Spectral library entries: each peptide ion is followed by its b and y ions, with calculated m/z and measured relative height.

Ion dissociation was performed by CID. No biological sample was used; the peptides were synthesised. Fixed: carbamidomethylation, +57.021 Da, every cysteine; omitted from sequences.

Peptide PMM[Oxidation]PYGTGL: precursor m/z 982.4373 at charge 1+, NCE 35
	347.193 [10] y4
	376.136 [120] b3
	510.256 [20] y5
	607.309 [999] y6
	636.252 [160] b5
	693.273 [80] b6
	754.344 [210] y7
	794.321 [120] b7
	851.343 [50] b8
	885.384 [20] y8

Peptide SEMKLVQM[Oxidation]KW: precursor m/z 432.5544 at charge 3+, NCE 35
	205.097 [20] y1
	217.082 [110] b2
	304.647 [10] y4++
	344.689 [10] b6++
	410.723 [70] y6++
	474.770 [30] y7++
	480.228 [20] y3
	540.291 [999] y8++
	546.283 [20] b9++
	589.301 [10] b5
	604.812 [30] y9++
	608.286 [30] y4

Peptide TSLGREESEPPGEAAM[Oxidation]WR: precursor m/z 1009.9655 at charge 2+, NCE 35
	650.308 [59] y5
	773.379 [118] b7
	989.453 [999] b9
	1030.477 [529] y9
	1246.552 [118] y11
	1369.623 [176] b13

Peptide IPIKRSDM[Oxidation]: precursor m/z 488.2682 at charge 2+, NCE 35
	166.053 [20] y1
	211.144 [40] b2
	324.228 [10] b3
	383.200 [60] y6++
	405.745 [150] b7++
	431.726 [999] y7++
	524.213 [30] y4
	652.308 [80] y5
	765.392 [100] y6
	810.483 [40] b7
	862.445 [40] y7

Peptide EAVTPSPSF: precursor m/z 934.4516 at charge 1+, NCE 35
	350.171 [360] y3
	401.203 [30] b4
	437.203 [40] y4
	498.256 [20] b5
	534.256 [999] y5
	585.288 [130] b6
	635.304 [280] y6
	734.372 [60] y7
	769.373 [60] b8

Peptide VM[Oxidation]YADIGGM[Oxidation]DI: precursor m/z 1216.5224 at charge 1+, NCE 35
	394.164 [20] y3
	410.174 [20] b3
	451.186 [30] y4
	481.212 [30] b4
	508.207 [140] y5
	596.238 [150] b5
	621.291 [380] y6
	709.323 [629] b6
	736.318 [360] y7
	766.344 [170] b7
	807.355 [170] y8
	823.365 [140] b8
	970.419 [999] y9
	1085.428 [500] b10
	1117.454 [40] y10

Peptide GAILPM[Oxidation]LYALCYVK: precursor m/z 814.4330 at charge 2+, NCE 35
	242.150 [40] b3
	355.234 [80] b4
	409.245 [20] y3
	569.275 [120] y4
	637.320 [989] y10++
	682.359 [60] y5
	693.862 [390] y11++
	712.406 [60] b7
	750.404 [40] y12++
	753.396 [90] y6
	875.470 [70] b8
	916.460 [100] y7
	946.507 [50] b9
	1029.544 [50] y8
	1059.591 [100] b10
	1176.579 [20] y9
	1219.621 [30] b11
	1273.632 [999] y10
	1382.685 [20] b12
	1386.716 [50] y11
	1481.753 [60] b13

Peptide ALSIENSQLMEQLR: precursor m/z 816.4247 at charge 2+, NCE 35
	272.160 [23] b3
	288.203 [172] y2
	385.245 [34] b4
	416.262 [425] y3
	514.287 [126] b5
	545.304 [999] y4
	624.306 [69] y10++
	628.330 [103] b6
	676.345 [907] y5
	680.848 [138] y11++
	715.362 [253] b7
	724.364 [574] y12++
	780.906 [57] y13++
	789.429 [666] y6
	843.421 [115] b8
	917.487 [321] y7
	956.505 [299] b9
	1004.519 [379] y8
	1087.545 [287] b10
	1118.562 [586] y9
	1216.588 [184] b11
	1247.605 [505] y10
	1344.646 [172] b12
	1360.689 [34] y11
	1447.721 [57] y12
	1457.730 [218] b13

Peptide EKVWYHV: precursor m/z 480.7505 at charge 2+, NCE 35
	255.145 [222] y2
	353.682 [333] b5++
	357.213 [222] b3
	416.229 [333] y6++
	418.208 [333] y3
	422.211 [999] b6++
	604.288 [666] y4
	703.356 [888] y5
	843.415 [111] b6